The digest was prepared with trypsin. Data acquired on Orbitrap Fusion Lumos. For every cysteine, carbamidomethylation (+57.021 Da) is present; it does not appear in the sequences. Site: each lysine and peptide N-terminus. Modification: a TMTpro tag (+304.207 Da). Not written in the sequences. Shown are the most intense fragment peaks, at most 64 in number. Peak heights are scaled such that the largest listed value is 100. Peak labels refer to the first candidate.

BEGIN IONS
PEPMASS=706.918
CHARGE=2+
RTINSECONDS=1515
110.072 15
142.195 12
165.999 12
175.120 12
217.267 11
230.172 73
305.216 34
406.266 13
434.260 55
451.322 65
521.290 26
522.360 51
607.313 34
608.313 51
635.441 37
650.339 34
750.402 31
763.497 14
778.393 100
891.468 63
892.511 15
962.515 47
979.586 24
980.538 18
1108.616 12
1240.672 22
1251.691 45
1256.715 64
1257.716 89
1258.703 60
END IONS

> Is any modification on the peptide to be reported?
None to report.

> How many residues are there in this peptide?
7 amino acid residues.

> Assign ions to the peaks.
whole tag: 305.216
a1: 406.266
b1: 434.260
y1: 451.322
b2: 521.290
y2: 522.360
y3: 635.441
b3: 650.339
a4: 750.402
y4: 763.497
b4: 778.393
b5: 891.468
b6: 962.515
y6: 979.586

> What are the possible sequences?
ESEQLAK
Conf.: very high